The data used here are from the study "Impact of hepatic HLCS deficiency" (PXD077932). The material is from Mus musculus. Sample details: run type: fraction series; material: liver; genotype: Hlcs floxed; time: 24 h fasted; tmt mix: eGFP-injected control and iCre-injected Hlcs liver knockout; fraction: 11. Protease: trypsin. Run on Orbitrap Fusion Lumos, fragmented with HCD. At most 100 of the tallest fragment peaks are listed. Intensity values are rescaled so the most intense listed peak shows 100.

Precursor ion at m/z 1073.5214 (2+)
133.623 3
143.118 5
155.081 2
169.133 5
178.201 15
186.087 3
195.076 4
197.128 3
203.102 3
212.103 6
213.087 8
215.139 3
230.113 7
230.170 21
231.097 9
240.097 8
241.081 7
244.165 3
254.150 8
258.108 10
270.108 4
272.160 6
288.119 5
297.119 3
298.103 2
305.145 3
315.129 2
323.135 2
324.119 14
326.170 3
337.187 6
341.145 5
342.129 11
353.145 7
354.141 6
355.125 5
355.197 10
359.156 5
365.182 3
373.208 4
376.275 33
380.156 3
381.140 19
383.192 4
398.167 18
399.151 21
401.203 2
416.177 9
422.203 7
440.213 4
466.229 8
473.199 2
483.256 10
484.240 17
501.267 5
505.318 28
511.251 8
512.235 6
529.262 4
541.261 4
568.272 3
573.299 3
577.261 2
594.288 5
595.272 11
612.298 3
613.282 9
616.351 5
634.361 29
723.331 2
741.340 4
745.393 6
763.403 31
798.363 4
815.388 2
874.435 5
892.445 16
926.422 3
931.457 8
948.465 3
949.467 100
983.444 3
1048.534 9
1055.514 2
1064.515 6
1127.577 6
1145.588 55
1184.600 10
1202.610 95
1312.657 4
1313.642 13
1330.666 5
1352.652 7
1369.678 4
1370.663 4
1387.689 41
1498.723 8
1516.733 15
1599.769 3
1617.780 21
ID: QETGITEGQGPVGEEEEK(tmt)
Est. probability: 99%
Competing matches: none close
Modified residues: a TMT 6/10/11-plex tag on K18
Formula: C86[13C]4H145N22[15N]O37
Precursor error: +0.3 ppm
Intensity explained: 79%
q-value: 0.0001
From protein: Density-regulated protein (Denr, Q9CQJ6)
Position in protein: 76-93
Protein's organism: Mus musculus
Neutral mass: 2145.028 Da
Stretches of unproven order: Q1-E2
Fragment assignments: 949.467 = y6+ | 1202.610 = y9+ | 1145.588 = y8+ | 1387.689 = y11+ | 376.275 = y1+ | 763.403 = y4+ | 634.361 = y3+ | 505.318 = y2+ | 230.170 = whole tag | 1617.780 = y13+ | 399.151 = b4-NH3+ | 398.167 = b4-H2O+ | 892.445 = y5+ | 1516.733 = y12+ | 1313.642 = y10-NH3+ | 342.129 = b3-NH3+ | 258.108 = b2+ | 1184.600 = y9-H2O+ | 613.282 = b6-NH3+ | 231.097 = int ET | 1048.534 = y7+ | 416.177 = b4+ | 511.251 = b5-H2O+ | 240.097 = b2-H2O+ | 931.457 = y6-H2O+ | 213.087 = int ET-H2O | 1498.723 = y12-H2O+ | 254.150 = int GPV | 241.081 = b2-NH3+ | 230.113 = a2+ | 745.393 = y4-H2O+ | 512.235 = b5-NH3+ | 1127.577 = y8-H2O+ | 272.160 = int TGI | 1064.515 = prec-H2O++ | 359.156 = b3+ | 169.133 = int PV-CO | 874.435 = y5-H2O+ | 501.267 = a5+ | 341.145 = b3-H2O+ | 1330.666 = y10+ | 288.119 = int ETG | 616.351 = y3-H2O+ | 798.363 = b8-H2O+ | 270.108 = int ETG-H2O | 1370.663 = y11-NH3+ | 373.208 = int TGIT | 383.192 = int PVGE | 1312.657 = y10-H2O+ | 529.262 = b5+ | 1369.678 = y11-H2O+ | 741.340 = b7-H2O+ | 612.298 = b6-H2O+ | 926.422 = b9-H2O+ | 203.102 = int ET-CO | 1599.769 = y13-H2O+ | 197.128 = int PV | 297.119 = int EGQ-H2O | 186.087 = int GQ | 215.139 = int IT | 983.444 = b10-H2O+ | 155.081 = int GP | 401.203 = int ETGI | 315.129 = int EGQ